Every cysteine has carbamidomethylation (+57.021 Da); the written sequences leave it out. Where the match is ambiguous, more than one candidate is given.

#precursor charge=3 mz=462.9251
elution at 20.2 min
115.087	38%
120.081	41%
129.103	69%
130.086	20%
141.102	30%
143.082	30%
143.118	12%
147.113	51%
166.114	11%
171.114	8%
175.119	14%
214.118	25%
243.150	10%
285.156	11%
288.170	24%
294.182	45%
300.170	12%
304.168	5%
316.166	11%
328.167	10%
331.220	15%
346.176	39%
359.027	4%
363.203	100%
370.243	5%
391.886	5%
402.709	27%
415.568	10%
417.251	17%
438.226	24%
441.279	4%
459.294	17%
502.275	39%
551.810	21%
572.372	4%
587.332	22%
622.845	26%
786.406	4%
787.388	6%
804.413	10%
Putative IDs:
- (carb)-VAAVKAPGFGDRR [85%]
Molecular formula: C60H99N21O17
Monoisotopic mass: 1385.7528 Da
Backbone bonds with an ion: 8 of 12
Peak assignments: 115.087 [a(1)]; 120.081 [imm(F)]; 143.082 [b(1)]; 143.118 [AV-CO internal]; 166.114 [y(2) 2+]; 171.114 [AV internal]; 175.119 [y(1)]; 214.118 [b(2)]; 285.156 [b(3)]; 331.220 [y(2)]; 370.243 [AAVK internal]; 391.886 [y(11) 3+]; 402.709 [y(7) 2+]; 415.568 [y(12) 3+]; 438.226 [y(8) 2+]; 502.275 [y(9) 2+]; 551.810 [y(10) 2+]; 587.332 [y(11) 2+]; 622.845 [y(12) 2+]; 786.406 [y(7)-H2O]; 787.388 [y(7)-NH3]; 804.413 [y(7)]

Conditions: For digestion, trypsin was used. Spectra from Q Exactive, fragmentation method HCD.